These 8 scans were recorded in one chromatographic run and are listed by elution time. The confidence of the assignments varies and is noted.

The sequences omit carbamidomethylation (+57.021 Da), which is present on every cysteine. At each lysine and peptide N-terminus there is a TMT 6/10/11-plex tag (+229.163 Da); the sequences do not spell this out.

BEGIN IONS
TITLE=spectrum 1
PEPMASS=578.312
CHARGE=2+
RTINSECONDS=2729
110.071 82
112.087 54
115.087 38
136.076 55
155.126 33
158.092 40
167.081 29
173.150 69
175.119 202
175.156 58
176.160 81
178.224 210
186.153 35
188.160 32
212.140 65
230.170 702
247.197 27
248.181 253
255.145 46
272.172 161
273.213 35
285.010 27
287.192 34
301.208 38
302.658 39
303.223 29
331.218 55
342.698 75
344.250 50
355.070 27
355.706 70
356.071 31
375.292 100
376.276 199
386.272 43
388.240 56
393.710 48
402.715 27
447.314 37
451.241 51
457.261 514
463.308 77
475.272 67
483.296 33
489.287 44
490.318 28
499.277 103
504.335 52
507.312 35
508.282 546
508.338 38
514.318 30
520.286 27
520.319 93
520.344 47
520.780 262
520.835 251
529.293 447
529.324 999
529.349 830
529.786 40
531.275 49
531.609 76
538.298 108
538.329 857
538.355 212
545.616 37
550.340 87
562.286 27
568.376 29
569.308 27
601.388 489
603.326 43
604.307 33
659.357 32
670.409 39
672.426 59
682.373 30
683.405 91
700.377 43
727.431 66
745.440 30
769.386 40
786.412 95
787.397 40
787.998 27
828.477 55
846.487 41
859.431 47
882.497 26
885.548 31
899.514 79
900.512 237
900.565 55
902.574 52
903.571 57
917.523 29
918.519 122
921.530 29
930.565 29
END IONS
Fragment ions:
- y1 +K, 376.276
- y2 +A, 447.314
- y3 +G, 504.335
- y4 +P, 601.388
- b1 +T, 331.218
- b2 +G, 388.240
- y5-H3PO4, 670.409
- y6-H3PO4, 727.431
- b3-H3PO4, 457.261
- b6-H3PO4, 682.373
- a1, 303.223
- prec-H3PO4++, 529.324
- prec-H2O++, 569.308
- tag ion, 230.170
Top hit: TGS(ph)PGAK (confidence 99%)
Modified residues: phosphorylation on S3
Calculated mass: 1154.6102 Da
Measured neutral mass: 1154.609 Da
Order taken from the database: none

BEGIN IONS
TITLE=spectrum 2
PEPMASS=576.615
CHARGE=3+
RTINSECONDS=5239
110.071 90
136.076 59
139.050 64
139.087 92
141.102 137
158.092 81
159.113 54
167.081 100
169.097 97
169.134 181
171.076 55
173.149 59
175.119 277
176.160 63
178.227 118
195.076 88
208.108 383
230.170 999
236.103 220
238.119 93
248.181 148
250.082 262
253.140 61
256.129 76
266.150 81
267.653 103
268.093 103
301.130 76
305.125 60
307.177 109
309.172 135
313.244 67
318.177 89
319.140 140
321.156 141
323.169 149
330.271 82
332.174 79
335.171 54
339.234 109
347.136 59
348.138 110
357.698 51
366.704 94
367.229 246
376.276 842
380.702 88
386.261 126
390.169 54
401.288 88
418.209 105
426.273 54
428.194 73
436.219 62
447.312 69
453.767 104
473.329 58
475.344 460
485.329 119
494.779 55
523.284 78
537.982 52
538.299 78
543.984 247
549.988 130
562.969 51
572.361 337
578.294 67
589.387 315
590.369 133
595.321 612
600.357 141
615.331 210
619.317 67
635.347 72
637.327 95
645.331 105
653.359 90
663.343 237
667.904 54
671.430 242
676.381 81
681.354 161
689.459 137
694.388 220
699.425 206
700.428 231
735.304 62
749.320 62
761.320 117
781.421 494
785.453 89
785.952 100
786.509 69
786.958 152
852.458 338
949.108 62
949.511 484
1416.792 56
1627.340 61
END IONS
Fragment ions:
- y1 +R, 175.119
- y4 +SLY, 538.299
- y5 +G, 595.321
- y6 +V, 694.388
- y7 +S, 781.421
- y8 +A, 852.458
- y9 +P, 949.511
- b1 +H, 367.229
- b5++, 390.169
- y1-NH3, 158.092
- y2-NH3, 321.156
- y5-NH3, 578.294
- y6-H2O, 676.381
- b3-H3PO4, 523.284
- b5-H3PO4, 681.354
- b5-H2O, 761.320
- a1, 339.234
- int(GTP-H2O), 238.119
- int(GTP), 256.129
- imm. H, 110.071
- imm. Y, 136.076
- tag ion, 230.170
Top hit: HS(ph)SGTPASVGSLYR (confidence 40%) or HSS(ph)GTPASVGSLYR (confidence 30%) or HSSGT(ph)PASVGSLYR (confidence 25%)
The peaks do not settle the modification site.
Measured neutral mass: 1726.823 Da

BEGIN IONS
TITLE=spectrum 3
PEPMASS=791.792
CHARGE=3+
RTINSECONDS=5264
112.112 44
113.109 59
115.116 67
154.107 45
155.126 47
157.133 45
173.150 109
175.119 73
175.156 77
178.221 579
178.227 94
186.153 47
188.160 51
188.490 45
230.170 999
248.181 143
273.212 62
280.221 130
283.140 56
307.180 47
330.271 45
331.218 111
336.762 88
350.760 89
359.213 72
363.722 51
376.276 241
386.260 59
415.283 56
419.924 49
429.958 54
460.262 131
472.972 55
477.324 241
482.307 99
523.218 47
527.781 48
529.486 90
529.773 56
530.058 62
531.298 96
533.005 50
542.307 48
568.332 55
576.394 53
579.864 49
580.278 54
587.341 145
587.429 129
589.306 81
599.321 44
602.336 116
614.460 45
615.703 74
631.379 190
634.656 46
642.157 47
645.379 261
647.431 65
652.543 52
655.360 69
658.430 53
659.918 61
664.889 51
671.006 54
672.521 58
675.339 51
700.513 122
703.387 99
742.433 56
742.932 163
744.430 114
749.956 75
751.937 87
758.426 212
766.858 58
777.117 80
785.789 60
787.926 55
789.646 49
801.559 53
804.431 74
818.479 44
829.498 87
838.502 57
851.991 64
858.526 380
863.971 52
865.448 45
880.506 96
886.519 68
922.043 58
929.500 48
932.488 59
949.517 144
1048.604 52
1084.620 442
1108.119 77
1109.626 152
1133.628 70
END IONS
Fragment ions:
- y1 +K, 376.276
- y2 +T, 477.324
- y3 +V, 576.394
- y4 +A, 647.431
- y6 +PN, 858.526
- y8 +PE, 1084.620
- y10++ +GK, 749.956
- y13++ +TTA, 886.519
- y14++ +A, 922.043
- b1 +T, 331.218
- b2 +E, 460.262
- b3 +A, 531.298
- b4 +A, 602.336
- b5 +T, 703.387
- b6 +T, 804.431
- b8 +AG, 932.488
- b9++ +K, 645.379
- b11++ +PE, 758.426
- b13++ +PN, 863.971
- prec-H2O+++, 785.789
- int(PNA), 283.140
- tag ion, 230.170
Top hit: TEAATTAGKPEPNAVTK (confidence 99%)
Modified residues: only the fixed ones
Calculated mass: 2372.3520 Da
Measured neutral mass: 2372.354 Da
Order taken from the database: P10-E11, P12-N13

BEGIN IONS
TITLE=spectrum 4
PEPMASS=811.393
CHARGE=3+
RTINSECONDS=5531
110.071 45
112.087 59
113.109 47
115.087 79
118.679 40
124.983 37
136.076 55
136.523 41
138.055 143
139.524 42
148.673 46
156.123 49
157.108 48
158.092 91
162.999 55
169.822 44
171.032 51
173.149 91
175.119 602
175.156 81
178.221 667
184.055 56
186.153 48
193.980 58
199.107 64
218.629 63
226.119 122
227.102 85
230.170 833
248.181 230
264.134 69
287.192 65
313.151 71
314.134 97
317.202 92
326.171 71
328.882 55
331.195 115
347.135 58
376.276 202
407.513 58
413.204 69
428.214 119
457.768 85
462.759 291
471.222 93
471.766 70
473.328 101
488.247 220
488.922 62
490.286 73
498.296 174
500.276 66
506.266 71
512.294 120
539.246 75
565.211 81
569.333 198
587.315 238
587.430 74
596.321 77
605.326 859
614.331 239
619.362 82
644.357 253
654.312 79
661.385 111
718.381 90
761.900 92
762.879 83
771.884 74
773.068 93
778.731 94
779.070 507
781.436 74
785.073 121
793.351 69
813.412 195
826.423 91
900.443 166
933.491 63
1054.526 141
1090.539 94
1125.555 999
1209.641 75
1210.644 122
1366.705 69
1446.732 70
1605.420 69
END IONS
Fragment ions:
- y1 +R, 175.119
- y4 +PTD, 488.247
- y5 +V, 587.315
- y7 +PE, 813.412
- y8 +S, 900.443
- y10 +PQ, 1125.555
- b1 +S, 317.202
- b4 +STR, 661.385
- b4++, 331.195
- b10++, 654.312
- y1-H2O, 157.108
- y1-NH3, 158.092
- y4-NH3, 471.222
- b4-NH3, 644.357
- b7-H3PO4++, 462.759
- b8-H3PO4++, 512.294
- b10-H3PO4, 1209.641
- b10-H3PO4++, 605.326
- prec-H3PO4+++, 778.731
- int(PQS), 313.151
- int(SPE), 314.134
- int(PEV), 326.171
- int(SPEV), 413.204
- int(PQSPE), 539.246
- imm. R-NH3, 112.087
- tag ion, 230.170
Top hit: SSTRPPS(ph)VADPQSPEVPTDR (confidence 99%)
Modified residues: phosphorylation on S7
Calculated mass: 2431.1583 Da
Measured neutral mass: 2431.157 Da
Order taken from the database: S2-R4, P5-D10, P11-Q12, P14-E15, P17-D19

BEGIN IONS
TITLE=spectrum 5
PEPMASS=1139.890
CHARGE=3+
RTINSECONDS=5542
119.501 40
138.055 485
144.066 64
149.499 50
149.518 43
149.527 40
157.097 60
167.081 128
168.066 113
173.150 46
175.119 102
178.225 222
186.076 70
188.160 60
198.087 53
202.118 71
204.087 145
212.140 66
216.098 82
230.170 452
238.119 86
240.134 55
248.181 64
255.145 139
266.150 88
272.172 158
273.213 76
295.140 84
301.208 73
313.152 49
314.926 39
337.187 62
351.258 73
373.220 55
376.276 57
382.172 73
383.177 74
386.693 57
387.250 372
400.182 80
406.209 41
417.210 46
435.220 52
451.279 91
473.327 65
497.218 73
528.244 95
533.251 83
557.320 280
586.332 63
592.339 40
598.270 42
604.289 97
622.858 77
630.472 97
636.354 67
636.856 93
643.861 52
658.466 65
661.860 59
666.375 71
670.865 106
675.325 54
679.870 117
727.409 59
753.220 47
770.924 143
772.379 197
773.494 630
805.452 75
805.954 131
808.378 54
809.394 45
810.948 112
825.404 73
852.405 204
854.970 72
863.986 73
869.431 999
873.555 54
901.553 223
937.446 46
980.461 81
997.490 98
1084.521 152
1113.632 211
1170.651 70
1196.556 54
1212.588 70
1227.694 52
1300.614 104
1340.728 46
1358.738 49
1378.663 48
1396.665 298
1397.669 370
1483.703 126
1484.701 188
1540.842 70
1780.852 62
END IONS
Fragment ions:
- y1 +R, 175.119
- y2 +P, 272.172
- y3 +T, 373.220
- y4 +C, 533.251
- y5 +A, 604.289
- y6 +A, 675.325
- y7 +P, 772.379
- y7++, 386.693
- y8 +P, 869.431
- y8++, 435.220
- y9 +Q, 997.490
- y10 +S, 1084.521
- y11 +Q, 1212.588
- y13 +PS, 1396.665
- y14 +S, 1483.703
- b1 +A, 301.208
- b2 +K, 658.466
- b3 +D, 773.494
- b3++, 387.250
- b4 +Q, 901.553
- b4++, 451.279
- b6 +PD, 1113.632
- b6++, 557.320
- b7 +G, 1170.651
- b8++ +T, 636.354
- b9 +S, 1358.738
- b9++, 679.870
- y2-NH3, 255.145
- y8-NH3, 852.405
- y9-NH3, 980.461
- y13-H2O, 1378.663
- b9-H2O, 1340.728
- b9-H2O++, 670.865
- b10-H2O++, 727.409
- b11-H3PO4, 1540.842
- b11-H3PO4++, 770.924
- b13-H3PO4++, 854.970
- a1, 273.213
- a2, 630.472
- a4, 873.555
- int(QS-H2O), 198.087
- int(QS), 216.098
- int(PAA), 240.134
- int(PPA), 266.150
- int(QSP-H2O), 295.140
- int(QSP), 313.152
- int(PPAA), 337.187
- int(QSPS), 400.182
- int(PPAAC), 497.218
- int(PSQSQ), 528.244
- int(PPAACT), 598.270
- tag ion, 230.170
- b8++ isotope, 636.856
- y13 isotope, 1397.669
- y14 isotope, 1484.701
Top hit: AKDQPDGTSLS(ph)PAQSPSQSQPPAACTPR (confidence 75%) or AKDQPDGTS(ph)LSPAQSPSQSQPPAACTPR (confidence 25%)
The peaks do not settle the modification site.
Measured neutral mass: 3416.648 Da

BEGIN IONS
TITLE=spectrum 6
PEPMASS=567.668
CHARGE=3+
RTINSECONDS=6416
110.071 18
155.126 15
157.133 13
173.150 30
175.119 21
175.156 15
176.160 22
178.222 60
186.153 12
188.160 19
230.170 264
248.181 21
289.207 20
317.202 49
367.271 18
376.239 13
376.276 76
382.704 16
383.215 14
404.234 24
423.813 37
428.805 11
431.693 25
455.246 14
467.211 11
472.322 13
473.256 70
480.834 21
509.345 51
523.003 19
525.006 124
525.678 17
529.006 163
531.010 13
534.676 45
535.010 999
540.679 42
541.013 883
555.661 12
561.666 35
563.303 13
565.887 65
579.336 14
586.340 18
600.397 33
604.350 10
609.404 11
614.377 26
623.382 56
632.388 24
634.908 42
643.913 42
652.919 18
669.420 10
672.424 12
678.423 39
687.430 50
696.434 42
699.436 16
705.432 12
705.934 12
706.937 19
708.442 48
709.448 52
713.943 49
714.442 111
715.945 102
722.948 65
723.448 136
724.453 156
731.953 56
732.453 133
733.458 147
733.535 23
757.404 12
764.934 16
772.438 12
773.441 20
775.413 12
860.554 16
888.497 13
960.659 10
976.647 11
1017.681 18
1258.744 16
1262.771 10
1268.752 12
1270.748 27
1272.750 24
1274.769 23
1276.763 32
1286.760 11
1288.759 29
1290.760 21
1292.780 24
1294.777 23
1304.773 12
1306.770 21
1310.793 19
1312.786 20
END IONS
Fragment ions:
- y1 +K, 376.276
- y2 +K, 733.535
- y2++, 367.271
- y3++ +L, 423.813
- y4 +N, 960.659
- y4++, 480.834
- y5 +G, 1017.681
- y5++, 509.345
- y6++ +L, 565.887
- b1 +S, 317.202
- b2 +S, 404.234
- y4-NH3++, 472.322
- y7-H3PO4++, 600.397
- y8-H3PO4++, 643.913
- b3-H3PO4, 473.256
- b4-H3PO4, 586.340
- b6-H3PO4, 757.404
- b8-H3PO4++, 614.377
- a1, 289.207
- a2, 376.239
- prec-H3PO4+++, 535.010
- prec-H2O+++, 561.666
- tag ion, 230.170
Top hit: SSS(ph)LGNLKK (confidence 98%)
Modified residues: phosphorylation on S3
Calculated mass: 1699.9842 Da
Measured neutral mass: 1699.982 Da
Order taken from the database: none

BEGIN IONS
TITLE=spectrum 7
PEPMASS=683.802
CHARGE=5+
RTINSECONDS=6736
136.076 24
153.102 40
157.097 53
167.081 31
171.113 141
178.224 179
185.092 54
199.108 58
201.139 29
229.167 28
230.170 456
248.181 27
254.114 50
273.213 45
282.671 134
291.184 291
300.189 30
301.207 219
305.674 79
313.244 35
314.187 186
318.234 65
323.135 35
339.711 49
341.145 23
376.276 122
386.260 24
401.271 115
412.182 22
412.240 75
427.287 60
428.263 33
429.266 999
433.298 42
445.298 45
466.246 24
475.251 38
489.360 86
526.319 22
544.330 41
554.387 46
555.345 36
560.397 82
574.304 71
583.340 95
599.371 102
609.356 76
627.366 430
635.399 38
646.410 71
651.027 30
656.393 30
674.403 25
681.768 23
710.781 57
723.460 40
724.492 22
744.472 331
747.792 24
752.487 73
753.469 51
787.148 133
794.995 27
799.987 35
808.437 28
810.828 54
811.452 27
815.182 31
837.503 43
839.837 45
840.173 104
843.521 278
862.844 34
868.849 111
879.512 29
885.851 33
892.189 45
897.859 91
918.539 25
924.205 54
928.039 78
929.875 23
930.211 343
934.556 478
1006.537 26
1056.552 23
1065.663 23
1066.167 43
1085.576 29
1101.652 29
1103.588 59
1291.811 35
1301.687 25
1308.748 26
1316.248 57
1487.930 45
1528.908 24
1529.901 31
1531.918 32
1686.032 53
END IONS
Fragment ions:
- y1 +K, 376.276
- y2 +L, 489.360
- y3 +A, 560.397
- y4 +Y, 723.460
- y5 +N, 837.503
- y6 +P, 934.556
- y7 +K, 1291.811
- y7++, 646.410
- y9 +PV, 1487.930
- y9++, 744.472
- y10++ +T, 794.995
- y11 +P, 1686.032
- y11++, 843.521
- y12+++ +K, 681.768
- y13++ +S, 1065.663
- y13+++, 710.781
- y14+++ +Q, 753.469
- y15+++ +T, 787.148
- y16+++ +A, 810.828
- y17+++ +S, 839.837
- y18+++ +S, 868.849
- y19+++ +S, 897.859
- y20+++ +P, 930.211
- b1 +A, 301.207
- b2 +Q, 429.266
- b3 +P, 526.319
- b4 +T, 627.366
- b6 +PS, 811.452
- b9 +SSA, 1056.552
- b2-NH3, 412.240
- b4-H2O, 609.356
- a1, 273.213
- a2, 401.271
- a4, 599.371
- int(PS-CO), 157.097
- int(PS-H2O), 167.081
- int(PT-CO), 171.113
- int(PS), 185.092
- int(PT), 199.108
- int(SK-H2O), 427.287
- int(SK), 445.298
- int(PVK), 554.387
- int(TQSK), 674.403
- int(PTPVK), 752.487
- imm. Y, 136.076
- tag ion, 230.170
- y17+++ isotope, 840.173
- y13++ isotope, 1066.167
Top hit: AQPTPSSSATQSKPTPVKPNYALK (confidence 99%)
Modified residues: only the fixed ones
Calculated mass: 3413.9694 Da
Measured neutral mass: 3413.974 Da
Order taken from the database: P16-V17

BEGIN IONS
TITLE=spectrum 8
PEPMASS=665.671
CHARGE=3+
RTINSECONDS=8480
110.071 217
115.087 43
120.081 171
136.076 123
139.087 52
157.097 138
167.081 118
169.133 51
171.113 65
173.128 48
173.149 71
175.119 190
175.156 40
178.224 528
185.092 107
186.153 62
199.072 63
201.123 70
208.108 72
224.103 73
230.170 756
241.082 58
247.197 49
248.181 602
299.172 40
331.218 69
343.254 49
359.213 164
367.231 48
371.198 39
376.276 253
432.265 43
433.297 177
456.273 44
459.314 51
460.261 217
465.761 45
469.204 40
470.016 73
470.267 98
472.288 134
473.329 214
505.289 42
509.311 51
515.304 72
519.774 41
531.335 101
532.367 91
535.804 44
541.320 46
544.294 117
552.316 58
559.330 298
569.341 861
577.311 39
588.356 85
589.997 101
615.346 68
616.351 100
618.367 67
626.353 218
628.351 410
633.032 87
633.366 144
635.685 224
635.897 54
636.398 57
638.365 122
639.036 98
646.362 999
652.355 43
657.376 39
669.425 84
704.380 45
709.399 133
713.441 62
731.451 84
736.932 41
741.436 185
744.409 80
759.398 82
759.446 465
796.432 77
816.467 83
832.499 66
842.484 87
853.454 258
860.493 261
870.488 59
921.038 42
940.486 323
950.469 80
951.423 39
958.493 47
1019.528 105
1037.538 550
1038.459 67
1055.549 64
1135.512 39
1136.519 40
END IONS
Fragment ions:
- y1 +R, 175.119
- y4 +PSL, 472.288
- y5 +P, 569.341
- y9, 951.423
- y10 +S, 1038.459
- y11 +P, 1135.512
- b1 +E, 359.213
- b2 +T, 460.261
- b3 +V, 559.330
- b4 +S, 646.362
- b5 +L, 759.446
- b6 +T, 860.493
- y5-NH3, 552.316
- y6-H3PO4, 638.365
- y7-H3PO4, 709.399
- y8-H3PO4, 796.432
- y9-H3PO4, 853.454
- y10-H3PO4, 940.486
- y11-H3PO4, 1037.538
- b3-H2O, 541.320
- b4-H2O, 628.351
- b5-H2O, 741.436
- b6-H2O, 842.484
- a1, 331.218
- a2, 432.265
- a3, 531.335
- a4, 618.367
- a5, 731.451
- a6, 832.499
- int(PS-CO), 157.097
- int(PS-H2O), 167.081
- int(TV-CO), 173.128
- int(PS), 185.092
- int(TV), 201.123
- tag ion, 230.170
- y11 isotope, 1136.519
Top hit: ETVSLTPSGSAS(ph)PPSLR (confidence 99%)
Modified residues: phosphorylation on S12
Calculated mass: 1993.9924 Da
Measured neutral mass: 1993.991 Da
Order taken from the database: G9-S12, P14-L16

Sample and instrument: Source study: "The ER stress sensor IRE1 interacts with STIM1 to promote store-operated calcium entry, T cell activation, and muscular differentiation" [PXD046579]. Origin (species): Mus musculus. Phosphoproteomic comparison of IRE1 knockout mouse embryonic fibroblasts with knockout cells re-expressing HA-tagged IRE1, grown in 25 mM glucose medium. Biological replicates of both genotypes were TMT-labelled, pooled and analysed in a single multiplexed run after phosphopeptide enrichment. Sample conditions: strain: mouse embryonic fibroblasts; material: cells; medium: 25 mM glucose medium; extract: Fe-NTA phosphopeptide enrichment; mixed genotypes: IRE1 knockout and IRE1 knockout with IRE1-HA re-expression. Digested with trypsin. Peptides were fragmented with HCD and the spectra were recorded on Orbitrap Fusion Lumos.